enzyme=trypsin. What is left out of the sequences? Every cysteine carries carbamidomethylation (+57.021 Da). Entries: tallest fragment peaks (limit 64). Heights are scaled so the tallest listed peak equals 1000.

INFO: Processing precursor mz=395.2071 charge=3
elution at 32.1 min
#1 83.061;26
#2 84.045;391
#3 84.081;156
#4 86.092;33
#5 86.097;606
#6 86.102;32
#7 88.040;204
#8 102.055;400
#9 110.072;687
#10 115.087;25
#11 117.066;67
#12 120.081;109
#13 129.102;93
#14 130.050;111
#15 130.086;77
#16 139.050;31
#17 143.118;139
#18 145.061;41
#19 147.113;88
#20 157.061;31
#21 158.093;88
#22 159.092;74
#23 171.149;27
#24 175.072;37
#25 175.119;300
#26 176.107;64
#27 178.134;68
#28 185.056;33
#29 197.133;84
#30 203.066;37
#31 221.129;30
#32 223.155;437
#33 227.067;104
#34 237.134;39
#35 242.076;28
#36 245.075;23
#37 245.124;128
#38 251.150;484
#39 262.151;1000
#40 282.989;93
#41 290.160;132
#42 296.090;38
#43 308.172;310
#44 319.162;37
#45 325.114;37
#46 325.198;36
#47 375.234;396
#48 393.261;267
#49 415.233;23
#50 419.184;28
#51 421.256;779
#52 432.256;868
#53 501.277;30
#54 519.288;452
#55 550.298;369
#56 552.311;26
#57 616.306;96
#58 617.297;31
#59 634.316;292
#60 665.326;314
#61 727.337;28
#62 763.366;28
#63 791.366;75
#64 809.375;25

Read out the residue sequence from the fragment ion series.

The 3+ precursor at m/z 395.2071 corresponds to a neutral mass of 1182.599 Da.

y ions, from the C-terminus, starting at water plus a proton (19.018):
y1 175.119: +156.101 = R
y2 262.151: +87.032 = S
y3 375.234: +113.083 = L/I
y4 432.256: +57.022 = G
y5 519.288: +87.032 = S
y6 634.316: +115.028 = D
Spacing between the final y ion and MH+: 549.29 = a gap that this step does not resolve

The b ions, taken from the N-terminus, build up from a proton (1.007):
b2 251.150: +250.143 = perhaps H + L/I (order unknown)
b3 308.172: +57.022 = G
b4 421.256: +113.084 = L/I
b5 550.298: +129.042 = E
b6 665.326: +115.028 = D
b8 809.375: +144.049 = perhaps G + S (order unknown)
From the last b ion up to MH+ less water: 356.22 = a gap that this step does not resolve

Partial sequence: {250.143}GLEDSGLSR. L stands for leucine or isoleucine, which have the same mass.

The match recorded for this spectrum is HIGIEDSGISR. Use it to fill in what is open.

250.143: HI, 250.143 by calculation
Calculated mass 1182.599 Da; observed 1182.599 Da.

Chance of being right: 0.99
Fragment annotation:
* 84.045 = imm(E-H2O)
* 86.097 = imm(L/I)
* 88.040 = imm(D)
* 102.055 = imm(E)
* 110.072 = imm(H)
* 117.066 = int(SG-CO)
* 145.061 = int(SG)
* 158.093 = y1-NH3
* 175.072 = int(DS-CO)
* 175.119 = y1
* 185.056 = int(DS-H2O)
* 203.066 = int(DS)
* 223.155 = a2
* 227.067 = int(ED-H2O)
* 245.075 = int(ED)
* 245.124 = y2-NH3
* 251.150 = b2
* 262.151 = y2
* 290.160 = b3-H2O
* 308.172 = b3
* 375.234 = y3
* 393.261 = a4
* 415.233 = y4-NH3
* 421.256 = b4
* 432.256 = y4
* 501.277 = y5-H2O
* 519.288 = y5
* 550.298 = b5
* 616.306 = y6-H2O
* 634.316 = y6
* 665.326 = b6
* 791.366 = b8-H2O
* 809.375 = b8